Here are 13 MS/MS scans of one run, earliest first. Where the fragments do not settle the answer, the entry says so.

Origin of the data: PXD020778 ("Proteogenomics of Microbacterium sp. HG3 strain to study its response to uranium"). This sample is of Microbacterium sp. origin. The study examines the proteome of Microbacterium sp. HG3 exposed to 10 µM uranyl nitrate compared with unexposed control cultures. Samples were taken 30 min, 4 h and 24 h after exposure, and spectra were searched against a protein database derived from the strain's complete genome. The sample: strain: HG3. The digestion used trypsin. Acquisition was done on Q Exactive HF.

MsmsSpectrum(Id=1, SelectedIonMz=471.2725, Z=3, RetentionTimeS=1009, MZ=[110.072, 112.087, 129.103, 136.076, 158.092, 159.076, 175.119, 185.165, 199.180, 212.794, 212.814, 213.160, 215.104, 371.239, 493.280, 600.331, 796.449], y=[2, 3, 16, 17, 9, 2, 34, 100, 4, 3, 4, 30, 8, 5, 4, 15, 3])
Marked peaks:
| m/z | ion |
|---|---|
| 175.119 | y1 |
| 371.239 | y3 |
| 493.280 | y9(2+) |
| 600.331 | y11(2+) |
| 213.160 | b2 |
| 158.092 | y1-NH3 |
| 796.449 | y7-NH3 |
| 185.165 | a2 |
| 159.076 | internal TG |
| 215.104 | internal VD |
| 112.087 | R-NH3 immonium |
Best match: VIVDATGTQRPVR
ID confidence: 90%
Monoisotopic mass: 1410.7943 Da
Explained intensity: 82%
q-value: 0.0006
Measured neutral mass: 1410.796 Da

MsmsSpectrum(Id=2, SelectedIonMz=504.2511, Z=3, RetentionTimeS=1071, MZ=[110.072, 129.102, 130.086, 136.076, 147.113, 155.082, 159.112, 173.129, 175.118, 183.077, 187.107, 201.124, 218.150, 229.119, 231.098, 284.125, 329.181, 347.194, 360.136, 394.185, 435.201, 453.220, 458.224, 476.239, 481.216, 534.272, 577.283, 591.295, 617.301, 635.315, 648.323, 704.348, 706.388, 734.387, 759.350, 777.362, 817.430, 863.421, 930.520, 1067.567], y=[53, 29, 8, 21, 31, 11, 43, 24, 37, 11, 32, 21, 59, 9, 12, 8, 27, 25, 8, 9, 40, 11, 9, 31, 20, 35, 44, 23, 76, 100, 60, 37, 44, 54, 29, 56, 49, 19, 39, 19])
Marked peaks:
| m/z | ion |
|---|---|
| 147.113 | y1 |
| 218.150 | y2 |
| 347.194 | y3 |
| 476.239 | y4 |
| 577.283 | y5 |
| 648.323 | y6 |
| 777.362 | y7 |
| 435.201 | b3 |
| 534.272 | b4 |
| 635.315 | b5 |
| 734.387 | b6 |
| 863.421 | b7 |
| 129.102 | y1-H2O |
| 130.086 | y1-NH3 |
| 201.124 | y2-NH3 |
| 329.181 | y3-H2O |
| 458.224 | y4-H2O |
| 759.350 | y7-H2O |
| 617.301 | b5-H2O |
| 706.388 | a6 |
| 229.119 | internal VE |
| 231.098 | internal TE |
| 136.076 | Y immonium |
Best match: YRDVTVEATEEAK
ID confidence: 99%
Monoisotopic mass: 1509.7311 Da
Explained intensity: 66%
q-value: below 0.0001
Measured neutral mass: 1509.731 Da

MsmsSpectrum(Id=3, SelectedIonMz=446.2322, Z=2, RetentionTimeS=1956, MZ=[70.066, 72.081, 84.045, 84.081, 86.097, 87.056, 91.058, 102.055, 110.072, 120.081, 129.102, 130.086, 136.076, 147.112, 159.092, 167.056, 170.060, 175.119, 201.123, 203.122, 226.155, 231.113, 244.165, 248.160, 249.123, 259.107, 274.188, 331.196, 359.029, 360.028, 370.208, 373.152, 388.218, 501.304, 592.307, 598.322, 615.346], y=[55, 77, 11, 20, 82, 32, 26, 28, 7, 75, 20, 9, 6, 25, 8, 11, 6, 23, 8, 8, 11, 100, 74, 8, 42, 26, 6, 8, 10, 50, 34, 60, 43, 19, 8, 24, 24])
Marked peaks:
| m/z | ion |
|---|---|
| 147.112 | y1 |
| 244.165 | y2 |
| 331.196 | y3 |
| 388.218 | y4 |
| 501.304 | y5 |
| 615.346 | y6 |
| 129.102 | y1-H2O |
| 130.086 | y1-NH3 |
| 226.155 | y2-H2O |
| 370.208 | y4-H2O |
| 598.322 | y6-NH3 |
| 259.107 | b2-H2O |
| 373.152 | b3-H2O |
| 102.055 | a1 |
| 249.123 | a2 |
| 70.066 | P immonium |
| 84.045 | E-H2O immonium |
| 84.081 | K-NH3 immonium |
| 86.097 | L/I immonium |
| 87.056 | N immonium |
| 120.081 | F immonium |
Best match: EFNLGSPK
ID confidence: 99%
Monoisotopic mass: 890.4498 Da
Explained intensity: 67%
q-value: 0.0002
Measured neutral mass: 890.450 Da

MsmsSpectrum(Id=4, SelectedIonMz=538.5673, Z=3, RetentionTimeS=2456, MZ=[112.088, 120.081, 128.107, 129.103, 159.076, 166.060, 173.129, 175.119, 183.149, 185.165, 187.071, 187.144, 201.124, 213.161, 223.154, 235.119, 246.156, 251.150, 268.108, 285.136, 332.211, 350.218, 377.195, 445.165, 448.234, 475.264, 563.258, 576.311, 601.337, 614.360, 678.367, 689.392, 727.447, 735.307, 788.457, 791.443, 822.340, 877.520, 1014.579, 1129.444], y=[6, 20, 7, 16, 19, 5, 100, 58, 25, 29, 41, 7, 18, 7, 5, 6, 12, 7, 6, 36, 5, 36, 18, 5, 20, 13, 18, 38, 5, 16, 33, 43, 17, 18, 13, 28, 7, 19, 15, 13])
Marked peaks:
| m/z | ion |
|---|---|
| 175.119 | y1 |
| 246.156 | y2 |
| 377.195 | y3 |
| 448.234 | y4 |
| 563.258 | y5 |
| 735.307 | y7 |
| 822.340 | y8 |
| 1129.444 | y10 |
| 201.124 | b2 |
| 173.129 | a2 |
| 445.165 | internal FHC[Carbamidomethyl] |
| 112.088 | R-NH3 immonium |
| 120.081 | F immonium |
Best match: TVFHC[Carbamidomethyl]FSGDDAMAR
ID confidence: 99%
Monoisotopic mass: 1612.6762 Da
Explained intensity: 39%
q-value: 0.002
Measured neutral mass: 1612.680 Da

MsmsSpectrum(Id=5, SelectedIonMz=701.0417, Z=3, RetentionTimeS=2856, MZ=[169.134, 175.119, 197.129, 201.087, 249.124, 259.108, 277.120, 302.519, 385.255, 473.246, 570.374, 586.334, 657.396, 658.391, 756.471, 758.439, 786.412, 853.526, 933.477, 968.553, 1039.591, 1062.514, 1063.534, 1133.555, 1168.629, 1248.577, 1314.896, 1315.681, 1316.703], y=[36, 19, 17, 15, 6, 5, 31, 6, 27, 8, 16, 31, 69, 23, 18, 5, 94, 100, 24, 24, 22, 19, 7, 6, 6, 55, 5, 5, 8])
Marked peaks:
| m/z | ion |
|---|---|
| 175.119 | y1 |
| 385.255 | y3 |
| 570.374 | y5 |
| 657.396 | y6 |
| 756.471 | y7 |
| 853.526 | y8 |
| 968.553 | y9 |
| 1039.591 | y10 |
| 1168.629 | y11 |
| 1315.681 | y12 |
| 473.246 | b5 |
| 586.334 | b6 |
| 786.412 | b8 |
| 933.477 | b9 |
| 1062.514 | b10 |
| 1133.555 | b11 |
| 1248.577 | b12 |
| 169.134 | internal PV-CO |
| 197.129 | internal PV |
| 201.087 | internal AE |
| 249.124 | internal EF-CO |
| 259.108 | internal EF-H2O |
| 277.120 | internal EF |
Best match: RASSALAEFEADPVSGKPIR
ID confidence: 99%
Monoisotopic mass: 2100.0964 Da
Explained intensity: 92%
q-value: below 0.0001
Measured neutral mass: 2100.103 Da

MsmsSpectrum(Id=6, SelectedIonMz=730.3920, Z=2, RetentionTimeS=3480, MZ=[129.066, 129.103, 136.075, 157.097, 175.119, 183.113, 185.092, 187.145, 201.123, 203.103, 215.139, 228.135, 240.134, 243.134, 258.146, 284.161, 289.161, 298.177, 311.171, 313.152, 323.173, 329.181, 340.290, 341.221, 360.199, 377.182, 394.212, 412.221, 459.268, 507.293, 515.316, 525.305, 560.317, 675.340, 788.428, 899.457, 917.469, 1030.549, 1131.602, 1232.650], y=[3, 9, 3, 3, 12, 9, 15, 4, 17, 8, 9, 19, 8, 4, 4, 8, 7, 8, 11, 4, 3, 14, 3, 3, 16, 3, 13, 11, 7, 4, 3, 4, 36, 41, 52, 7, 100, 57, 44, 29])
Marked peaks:
| m/z | ion |
|---|---|
| 175.119 | y1 |
| 289.161 | y2 |
| 360.199 | y3 |
| 459.268 | y4 |
| 560.317 | y5 |
| 675.340 | y6 |
| 788.428 | y7 |
| 917.469 | y8 |
| 1030.549 | y9 |
| 1131.602 | y10 |
| 1232.650 | y11 |
| 129.066 | b2 |
| 228.135 | b3 |
| 329.181 | b4 |
| 899.457 | y8-H2O |
| 311.171 | b4-H2O |
| 412.221 | b5-H2O |
| 525.305 | b6-H2O |
| 129.103 | internal GV-CO |
| 157.097 | internal GV |
| 183.113 | internal VT-H2O |
| 185.092 | internal TT-H2O |
| 187.145 | internal TL-CO |
| 201.123 | internal VT |
| 203.103 | internal TT |
| 215.139 | internal TL |
| 240.134 | internal GVT-H2O |
| 243.134 | internal LE |
| 258.146 | internal GVT |
Best match: AGVTTLELDTVANR
ID confidence: 99%
Monoisotopic mass: 1458.7678 Da
Explained intensity: 91%
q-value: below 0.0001
Measured neutral mass: 1458.769 Da

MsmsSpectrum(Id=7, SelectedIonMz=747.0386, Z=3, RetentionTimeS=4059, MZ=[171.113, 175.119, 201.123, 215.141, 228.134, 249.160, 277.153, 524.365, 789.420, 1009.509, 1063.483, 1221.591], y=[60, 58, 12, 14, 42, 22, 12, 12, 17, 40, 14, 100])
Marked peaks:
| m/z | ion |
|---|---|
| 175.119 | y1 |
| 789.420 | y7 |
| 1009.509 | y9 |
| 1221.591 | y11 |
| 171.113 | b2 |
| 228.134 | b3 |
| 201.123 | internal IS |
Best match: AVGADGFISSLPDGYGTDVNKR
ID confidence: 90%
Monoisotopic mass: 2238.0917 Da
Explained intensity: 81%
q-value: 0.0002
Measured neutral mass: 2238.094 Da

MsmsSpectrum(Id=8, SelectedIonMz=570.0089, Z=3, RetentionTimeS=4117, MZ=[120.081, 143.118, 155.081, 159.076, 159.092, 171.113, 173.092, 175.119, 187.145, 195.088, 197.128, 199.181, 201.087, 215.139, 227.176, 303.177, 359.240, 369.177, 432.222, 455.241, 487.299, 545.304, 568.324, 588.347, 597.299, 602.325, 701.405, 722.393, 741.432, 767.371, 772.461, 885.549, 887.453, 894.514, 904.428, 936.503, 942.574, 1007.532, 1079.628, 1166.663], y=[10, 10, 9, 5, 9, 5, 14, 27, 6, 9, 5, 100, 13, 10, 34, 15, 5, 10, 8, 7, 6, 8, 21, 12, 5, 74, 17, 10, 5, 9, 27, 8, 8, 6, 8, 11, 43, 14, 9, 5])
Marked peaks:
| m/z | ion |
|---|---|
| 175.119 | y1 |
| 359.240 | y3 |
| 487.299 | y4 |
| 588.347 | y5 |
| 772.461 | y7 |
| 885.549 | y8 |
| 942.574 | y9 |
| 1079.628 | y10 |
| 1166.663 | y11 |
| 741.432 | y14(2+) |
| 227.176 | b2 |
| 199.181 | a2 |
| 143.118 | internal GL-CO |
| 171.113 | internal GL |
| 187.145 | internal LT-CO |
| 195.088 | internal HG |
| 197.128 | internal LT-H2O |
| 215.139 | internal LT |
Best match: LILTTSHGLALTQALR
ID confidence: 99%
Monoisotopic mass: 1707.0043 Da
Explained intensity: 53%
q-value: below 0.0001
Measured neutral mass: 1707.005 Da
Likely co-fragmented peptide: FLHGLPGVDAVGLEQR, 3+, precursor 569.98. Ions: y2 303.177, y3 432.222, b4 455.241, y4 545.304, b5 568.324, y5 602.325, y8 887.453, b10 1007.532

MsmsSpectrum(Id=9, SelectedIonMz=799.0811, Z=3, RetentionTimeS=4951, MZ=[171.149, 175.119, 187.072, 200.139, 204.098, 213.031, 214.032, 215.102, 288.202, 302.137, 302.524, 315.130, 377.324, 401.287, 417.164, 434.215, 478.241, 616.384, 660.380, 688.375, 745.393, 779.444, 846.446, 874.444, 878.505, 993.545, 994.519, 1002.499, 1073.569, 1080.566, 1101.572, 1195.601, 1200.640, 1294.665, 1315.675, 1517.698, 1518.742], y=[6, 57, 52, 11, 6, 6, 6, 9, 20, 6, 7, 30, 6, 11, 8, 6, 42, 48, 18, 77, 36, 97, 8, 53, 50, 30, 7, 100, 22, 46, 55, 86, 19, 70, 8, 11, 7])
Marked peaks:
| m/z | ion |
|---|---|
| 175.119 | y1 |
| 288.202 | y2 |
| 401.287 | y3 |
| 616.384 | y5 |
| 779.444 | y6 |
| 878.505 | y7 |
| 993.545 | y8 |
| 1080.566 | y9 |
| 1195.601 | y10 |
| 1294.665 | y11 |
| 478.241 | b4 |
| 688.375 | b6 |
| 745.393 | b7 |
| 874.444 | b8 |
| 1002.499 | b9 |
| 1101.572 | b10 |
| 1200.640 | b11 |
| 1315.675 | b12 |
| 1517.698 | b14 |
| 660.380 | a6 |
| 846.446 | a8 |
| 1073.569 | a10 |
| 187.072 | internal GE |
| 215.102 | internal VD |
| 302.137 | internal VDS |
| 315.130 | internal GEQ |
| 417.164 | internal VDSD |
Best match: RGYTPIGEQVVDSDVYSQLLR
ID confidence: 99%
Monoisotopic mass: 2394.2179 Da
Explained intensity: 94%
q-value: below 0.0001
Measured neutral mass: 2394.221 Da

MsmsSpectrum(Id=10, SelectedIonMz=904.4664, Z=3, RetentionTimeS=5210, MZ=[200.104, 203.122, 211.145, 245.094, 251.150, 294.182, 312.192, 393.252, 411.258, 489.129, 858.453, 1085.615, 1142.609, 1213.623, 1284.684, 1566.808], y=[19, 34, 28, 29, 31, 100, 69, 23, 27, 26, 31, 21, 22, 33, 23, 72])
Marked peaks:
| m/z | ion |
|---|---|
| 858.453 | y7 |
| 1142.609 | y10 |
| 1213.623 | y11 |
| 1284.684 | y12 |
| 1566.808 | y15 |
| 203.122 | a2 |
| 200.104 | internal AAG |
| 294.182 | internal PLT-H2O |
| 312.192 | internal PLT |
| 411.258 | internal PLTV |
Best match: VMPLTVPM[Oxidation]LM[Oxidation]PNAAAGNLSLQFHAR
ID confidence: 25%
Next best: VM[Oxidation]PLTVPM[Oxidation]LMPNAAAGNLSLQFHAR 20%; VM[Oxidation]PLTVPMLM[Oxidation]PNAAAGNLSLQFHAR 15%
The fragments leave the site open.
Measured neutral mass: 2710.377 Da

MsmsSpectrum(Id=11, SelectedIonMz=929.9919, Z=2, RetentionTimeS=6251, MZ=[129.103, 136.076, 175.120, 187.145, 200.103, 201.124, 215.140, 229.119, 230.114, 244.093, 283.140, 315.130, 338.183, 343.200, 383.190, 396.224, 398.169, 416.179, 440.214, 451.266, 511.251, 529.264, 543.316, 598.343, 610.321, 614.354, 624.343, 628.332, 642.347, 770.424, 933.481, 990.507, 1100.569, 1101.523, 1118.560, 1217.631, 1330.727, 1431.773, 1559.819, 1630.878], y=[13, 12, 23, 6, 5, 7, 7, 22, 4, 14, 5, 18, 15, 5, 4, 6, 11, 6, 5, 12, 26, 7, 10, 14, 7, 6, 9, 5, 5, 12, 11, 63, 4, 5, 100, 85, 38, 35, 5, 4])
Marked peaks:
| m/z | ion |
|---|---|
| 175.120 | y1 |
| 338.183 | y2 |
| 451.266 | y3 |
| 598.343 | y4 |
| 770.424 | y6 |
| 933.481 | y7 |
| 990.507 | y8 |
| 1118.560 | y9 |
| 1217.631 | y10 |
| 1330.727 | y11 |
| 1431.773 | y12 |
| 1559.819 | y14 |
| 1630.878 | y15 |
| 229.119 | b2 |
| 529.264 | b6 |
| 642.347 | b7 |
| 1100.569 | y9-H2O |
| 1101.523 | y9-NH3 |
| 511.251 | b6-H2O |
| 624.343 | b7-H2O |
| 201.124 | a2 |
| 614.354 | a7 |
| 187.145 | internal TL-CO |
| 200.103 | internal AGA |
| 215.140 | internal TL |
| 230.114 | internal GAT |
| 244.093 | internal DAG |
| 315.130 | internal DAGA |
| 343.200 | internal GATL |
| 136.076 | Y immonium |
Best match: IDAGATLVQGYTAFLYR
ID confidence: 85%
Next best: LDAGATLVQGYTAFLYR 10%
Leucine and isoleucine cannot be told apart here.
Monoisotopic mass: 1857.9625 Da
Explained intensity: 89%
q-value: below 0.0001
Measured neutral mass: 1857.969 Da

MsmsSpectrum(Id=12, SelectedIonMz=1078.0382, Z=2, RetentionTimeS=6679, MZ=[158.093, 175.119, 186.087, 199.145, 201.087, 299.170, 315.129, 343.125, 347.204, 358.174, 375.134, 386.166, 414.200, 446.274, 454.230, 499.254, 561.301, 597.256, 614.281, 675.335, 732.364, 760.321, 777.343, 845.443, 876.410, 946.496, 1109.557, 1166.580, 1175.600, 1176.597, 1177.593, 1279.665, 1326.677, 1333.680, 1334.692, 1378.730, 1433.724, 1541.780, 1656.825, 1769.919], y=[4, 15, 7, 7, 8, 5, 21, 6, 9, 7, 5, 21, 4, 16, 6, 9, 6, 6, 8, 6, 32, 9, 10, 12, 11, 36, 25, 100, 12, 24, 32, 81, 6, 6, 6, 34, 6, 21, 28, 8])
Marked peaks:
| m/z | ion |
|---|---|
| 175.119 | y1 |
| 347.204 | y3 |
| 446.274 | y4 |
| 561.301 | y5 |
| 675.335 | y6 |
| 732.364 | y7 |
| 845.443 | y8 |
| 946.496 | y9 |
| 1109.557 | y10 |
| 1166.580 | y11 |
| 1279.665 | y12 |
| 1378.730 | y13 |
| 1541.780 | y14 |
| 1656.825 | y15 |
| 1769.919 | y16 |
| 201.087 | b2 |
| 315.129 | b3 |
| 386.166 | b4 |
| 499.254 | b5 |
| 614.281 | b6 |
| 777.343 | b7 |
| 876.410 | b8 |
| 158.093 | y1-NH3 |
| 597.256 | b6-NH3 |
| 760.321 | b7-NH3 |
| 358.174 | a4 |
| 186.087 | internal NA |
| 299.170 | internal NAL |
| 414.200 | internal NALD |
Best match: AENALDYVLGYTIGNDVTAR
ID confidence: 99%
Monoisotopic mass: 2154.0593 Da
Explained intensity: 83%
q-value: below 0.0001
Measured neutral mass: 2154.062 Da

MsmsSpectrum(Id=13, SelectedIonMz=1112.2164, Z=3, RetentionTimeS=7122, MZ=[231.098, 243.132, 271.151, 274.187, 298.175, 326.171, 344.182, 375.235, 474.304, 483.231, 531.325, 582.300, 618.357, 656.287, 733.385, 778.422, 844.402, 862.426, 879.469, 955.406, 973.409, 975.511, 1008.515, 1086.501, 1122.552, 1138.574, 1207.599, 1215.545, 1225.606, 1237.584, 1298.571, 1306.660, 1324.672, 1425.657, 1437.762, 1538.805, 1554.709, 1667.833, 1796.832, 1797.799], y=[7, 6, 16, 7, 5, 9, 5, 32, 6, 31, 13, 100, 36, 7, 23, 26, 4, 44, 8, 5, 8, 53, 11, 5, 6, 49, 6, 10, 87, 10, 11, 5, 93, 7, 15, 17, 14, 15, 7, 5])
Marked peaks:
| m/z | ion |
|---|---|
| 274.187 | y2 |
| 375.235 | y3 |
| 474.304 | y4 |
| 531.325 | y5 |
| 618.357 | y6 |
| 733.385 | y7 |
| 862.426 | y8 |
| 975.511 | y9 |
| 1138.574 | y10 |
| 1225.606 | y11 |
| 1324.672 | y12 |
| 1437.762 | y13 |
| 1538.805 | y14 |
| 271.151 | b2 |
| 483.231 | b4 |
| 582.300 | b5 |
| 778.422 | b7 |
| 879.469 | b8 |
| 1008.515 | b9 |
| 1122.552 | b10 |
| 1237.584 | b11 |
| 1425.657 | b13 |
| 1554.709 | b14 |
| 1796.832 | b16 |
| 1207.599 | y11-H2O |
| 1306.660 | y12-H2O |
| 231.098 | internal TE |
| 243.132 | internal EL |
| 298.175 | internal PVT |
| 326.171 | internal TEL-H2O |
| 344.182 | internal TEL |
| 656.287 | internal PVTEND |
Best match: RNPDVPVTENDSTELETIVSYIEDSGVTVR
ID confidence: 99%
Monoisotopic mass: 3333.6212 Da
Explained intensity: 92%
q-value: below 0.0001
Measured neutral mass: 3333.627 Da